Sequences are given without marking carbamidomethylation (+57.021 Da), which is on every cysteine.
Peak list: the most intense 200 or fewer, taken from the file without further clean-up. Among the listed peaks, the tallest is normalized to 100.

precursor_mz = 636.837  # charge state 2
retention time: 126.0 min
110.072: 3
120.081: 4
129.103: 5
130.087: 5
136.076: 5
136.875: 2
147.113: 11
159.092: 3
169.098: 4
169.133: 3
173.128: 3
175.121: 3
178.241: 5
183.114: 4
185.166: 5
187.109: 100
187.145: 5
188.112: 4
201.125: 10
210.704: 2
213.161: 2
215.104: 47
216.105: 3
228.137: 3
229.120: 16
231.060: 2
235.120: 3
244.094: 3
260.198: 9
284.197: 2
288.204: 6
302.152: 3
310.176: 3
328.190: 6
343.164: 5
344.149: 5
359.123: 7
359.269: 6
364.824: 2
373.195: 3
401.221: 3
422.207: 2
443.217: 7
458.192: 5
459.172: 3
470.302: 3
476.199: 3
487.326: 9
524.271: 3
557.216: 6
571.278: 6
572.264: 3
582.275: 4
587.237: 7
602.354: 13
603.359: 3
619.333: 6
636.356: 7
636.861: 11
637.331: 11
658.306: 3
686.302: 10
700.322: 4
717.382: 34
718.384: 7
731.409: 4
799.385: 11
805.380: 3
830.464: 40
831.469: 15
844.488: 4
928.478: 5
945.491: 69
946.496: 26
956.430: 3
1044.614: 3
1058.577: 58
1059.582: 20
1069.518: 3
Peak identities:
ion	m/z
y1 +K	147.113
y2 +L	260.198
y3 +V	359.269
y4 +Q	487.326
y5 +D	602.354
y6 +D	717.382
y7 +L	830.464
y8 +D	945.491
y9 +L	1058.577
b2 +DV	215.104
b3 +L	328.190
b4 +D	443.217
y1-H2O	129.103
y1-NH3	130.087
y4-NH3	470.302
b3-H2O	310.176
a2	187.109
internal-VL-CO	185.166
internal-LD-CO	201.125
internal-VL	213.161
internal-QV	228.137
internal-LD	229.120
internal-DQ	244.094
internal-DQV	343.164
internal-DLD	344.149
internal-DDQ	359.123
internal-DDQV	458.192
internal-DLDD	459.172
a2 iso1	188.112
b2 iso1	216.105
y5 iso1	603.359
y6 iso1	718.384
y7 iso1	831.469
y8 iso1	946.496
y9 iso1	1059.582
Peptide: DVLDLDDQVLK
Assignment confidence: 99%
Mods: none
Formula: C55H93N13O21
Calculated monoisotopic mass: 1271.6609 Da
Intensity explained: 75%
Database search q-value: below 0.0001
Protein: glutamine--fructose-6-phosphate transaminase (isomerizing) (gfat-2, Q19699)
Taxon: Caenorhabditis elegans
Measured neutral mass: 1271.659 Da

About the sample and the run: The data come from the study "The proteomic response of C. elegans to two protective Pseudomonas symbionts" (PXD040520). Biological source: Caenorhabditis elegans. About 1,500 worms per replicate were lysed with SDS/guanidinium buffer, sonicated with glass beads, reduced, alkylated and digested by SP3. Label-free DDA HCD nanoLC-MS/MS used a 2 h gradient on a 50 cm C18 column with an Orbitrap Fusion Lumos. Recorded for this sample: material: whole body; genotype: wild type; treatment: Pseudomonas lurida MYb11; time: 12 h post L4 (young adult); medium: peptone-free medium plates. Proteolytic enzyme: trypsin. Note that the data were acquired on Orbitrap Fusion Lumos with HCD fragmentation.